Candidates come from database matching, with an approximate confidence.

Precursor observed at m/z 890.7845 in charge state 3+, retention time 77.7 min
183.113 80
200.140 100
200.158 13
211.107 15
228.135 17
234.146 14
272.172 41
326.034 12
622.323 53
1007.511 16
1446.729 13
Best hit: QVGDDGGVVLALTSDHVTGNLPYGASK, 60% / something else, 40%
Explained peaks: y2 234.146; y6 622.323; y10 1007.511; b2 228.135; b2-NH3 211.107; a2 200.140

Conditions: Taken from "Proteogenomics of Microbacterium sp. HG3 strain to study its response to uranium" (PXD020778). Sample from Microbacterium sp. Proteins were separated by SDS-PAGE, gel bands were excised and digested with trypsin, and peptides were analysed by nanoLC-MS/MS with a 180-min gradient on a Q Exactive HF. Conditions of this sample: strain: HG3. Proteins were digested with trypsin. The experiment used Q Exactive HF as its mass spectrometer.